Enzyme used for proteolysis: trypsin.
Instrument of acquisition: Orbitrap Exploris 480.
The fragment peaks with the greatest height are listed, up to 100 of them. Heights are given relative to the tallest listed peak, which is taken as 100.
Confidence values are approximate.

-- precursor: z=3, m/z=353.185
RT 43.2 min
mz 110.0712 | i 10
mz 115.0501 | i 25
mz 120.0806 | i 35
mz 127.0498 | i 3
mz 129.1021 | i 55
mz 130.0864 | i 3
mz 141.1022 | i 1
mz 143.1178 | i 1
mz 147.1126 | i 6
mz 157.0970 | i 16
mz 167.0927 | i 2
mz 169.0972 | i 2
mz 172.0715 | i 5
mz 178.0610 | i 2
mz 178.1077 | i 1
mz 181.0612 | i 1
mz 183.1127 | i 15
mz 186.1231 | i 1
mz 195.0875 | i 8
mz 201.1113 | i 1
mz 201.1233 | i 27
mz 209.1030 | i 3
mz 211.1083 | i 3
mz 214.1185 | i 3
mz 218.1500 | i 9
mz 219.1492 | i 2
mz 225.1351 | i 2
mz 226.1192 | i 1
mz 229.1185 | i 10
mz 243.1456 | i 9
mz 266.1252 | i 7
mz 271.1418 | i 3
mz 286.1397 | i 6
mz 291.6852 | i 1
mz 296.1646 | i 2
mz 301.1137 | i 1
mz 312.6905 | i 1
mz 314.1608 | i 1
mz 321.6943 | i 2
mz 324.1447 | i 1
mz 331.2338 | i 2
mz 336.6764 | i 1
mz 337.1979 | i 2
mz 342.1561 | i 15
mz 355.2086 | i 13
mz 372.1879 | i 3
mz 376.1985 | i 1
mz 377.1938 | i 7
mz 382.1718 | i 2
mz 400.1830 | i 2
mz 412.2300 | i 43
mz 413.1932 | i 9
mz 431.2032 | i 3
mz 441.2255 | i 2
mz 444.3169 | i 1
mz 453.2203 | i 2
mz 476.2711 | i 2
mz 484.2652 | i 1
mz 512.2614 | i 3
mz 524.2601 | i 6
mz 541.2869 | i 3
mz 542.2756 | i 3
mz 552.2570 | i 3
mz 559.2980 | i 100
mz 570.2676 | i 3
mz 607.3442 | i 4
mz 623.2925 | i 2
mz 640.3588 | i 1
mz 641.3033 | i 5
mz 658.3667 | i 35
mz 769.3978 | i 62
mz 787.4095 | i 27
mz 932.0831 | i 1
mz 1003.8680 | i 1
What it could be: {"GGGVEVFGHAK": "confident"}
Modified residues: none
Chemical formula: C47H72N14O14
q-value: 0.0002
Precursor neutral mass: 1056.533 Da
Stretches of unproven order: none
Assignments:
  559.2980 y5
  769.3978 y7-H2O
  129.1021 y1-H2O
  412.2300 y4
  658.3667 y6
  120.0806 immonium F
  201.1233 y2-NH3
  787.4095 y7
  115.0501 b2
  157.0970 int. GV
  342.1561 int. FGH
  355.2086 y3
  229.1185 int. VE
  110.0712 immonium H
  243.1456 a4
  218.1500 y2
  413.1932 int. FGHA
  195.0875 int. GH
  266.1252 int. GHA
  147.1126 y1
  286.1397 int. GVE
  172.0715 b3
  130.0864 y1-NH3
  209.1030 int. HA
  214.1185 int. GGV
  542.2756 y5-NH3
  211.1083 int. VE-H2O
  372.1879 a5
  271.1418 b4
  441.2255 int. VFGH
  296.1646 y8³⁺
  382.1718 b5-H2O
  337.1979 y3-H2O
  400.1830 b5
  167.0927 int. GH-CO
  178.1077 y3²⁺